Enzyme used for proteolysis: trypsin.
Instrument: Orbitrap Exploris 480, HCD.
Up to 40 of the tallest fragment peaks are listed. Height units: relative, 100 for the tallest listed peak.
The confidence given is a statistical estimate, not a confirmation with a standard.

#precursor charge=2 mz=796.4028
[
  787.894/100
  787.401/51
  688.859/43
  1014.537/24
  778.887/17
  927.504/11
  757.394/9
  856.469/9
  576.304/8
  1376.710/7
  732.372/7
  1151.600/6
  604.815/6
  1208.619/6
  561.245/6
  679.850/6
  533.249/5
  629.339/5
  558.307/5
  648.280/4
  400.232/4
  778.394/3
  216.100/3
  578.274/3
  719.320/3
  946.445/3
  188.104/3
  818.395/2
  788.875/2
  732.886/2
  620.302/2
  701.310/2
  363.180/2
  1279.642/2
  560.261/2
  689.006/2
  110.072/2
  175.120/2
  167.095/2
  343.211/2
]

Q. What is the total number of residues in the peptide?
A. The peptide is 17 residues long.

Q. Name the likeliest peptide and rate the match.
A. QSPAGHSAVQASAGPAR [near certain, 99%]

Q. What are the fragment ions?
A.
  110.072 H immonium
  175.120 y1
  188.104 a2
  216.100 b2
  343.211 y3
  363.180 int. PAGH
  400.232 y4
  558.307 y6
  560.261 b6-18
  561.245 b6-17
  576.304 y12(2+)
  578.274 b6
  604.815 y13(2+)
  629.339 y7
  648.280 b7-17
  679.850 y15-18(2+)
  688.859 y15(2+)
  719.320 b8-17
  732.372 y16(2+)
  757.394 y8
  787.401 parent-18(2+)
  787.894 parent-17(2+)
  856.469 y9
  927.504 y10
  946.445 b10-17
  1014.537 y11
  1151.600 y12
  1208.619 y13
  1376.710 y15

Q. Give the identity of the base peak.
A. m/z 787.894 is labelled parent-17(2+), which refers to the whole peptide after loss of ammonia.